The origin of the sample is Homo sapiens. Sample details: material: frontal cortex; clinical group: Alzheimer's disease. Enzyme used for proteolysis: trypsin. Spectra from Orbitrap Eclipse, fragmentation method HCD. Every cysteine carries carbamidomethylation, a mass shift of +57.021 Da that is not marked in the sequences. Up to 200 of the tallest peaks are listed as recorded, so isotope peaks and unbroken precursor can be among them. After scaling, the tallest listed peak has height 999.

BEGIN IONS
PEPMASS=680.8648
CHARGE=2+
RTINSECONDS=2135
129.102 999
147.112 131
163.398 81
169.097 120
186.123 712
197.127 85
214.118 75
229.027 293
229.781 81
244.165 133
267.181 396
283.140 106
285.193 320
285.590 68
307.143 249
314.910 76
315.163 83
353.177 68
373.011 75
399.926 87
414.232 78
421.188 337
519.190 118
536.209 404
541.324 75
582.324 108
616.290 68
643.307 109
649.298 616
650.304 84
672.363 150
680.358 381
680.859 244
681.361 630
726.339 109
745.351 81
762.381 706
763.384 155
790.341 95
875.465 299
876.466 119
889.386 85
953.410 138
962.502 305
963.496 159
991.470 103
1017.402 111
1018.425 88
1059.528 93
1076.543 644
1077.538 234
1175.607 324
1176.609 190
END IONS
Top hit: GKVNSIIIDNCK
Match probability: 99%
Formula: C57H101N17O19S; Monoisotopic mass: 1359.7180 Da; Precursor error: -2.2 ppm; Protein: Adenylyl cyclase-associated protein 2 (CAP2, P40123); Position in protein: 368-379; Species: Homo sapiens; Order taken from the database: G1-K2
Fragment matches:
- 147.11: y1
- 307.14: y2
- 421.19: y3
- 536.21: y4
- 649.30: y5
- 762.38: y6
- 875.47: y7
- 962.50: y8
- 1076.54: y9
- 1175.61: y10
- 186.12: b2
- 285.19: b3
- 129.10: y1-H2O
- 519.19: y4-NH3
- 745.35: y6-NH3
- 1059.53: y9-NH3
- 169.10: b2-NH3
- 267.18: b3-H2O
- 582.32: b6-NH3
- 672.36: prec-NH3²⁺
- 214.12: int. VN
- 315.16: int. NSI
- 414.23: int. VNSI
- 650.30: y5 13C
- 763.38: y6 13C
- 876.47: y7 13C
- 1077.54: y9 13C
- 1176.61: y10 13C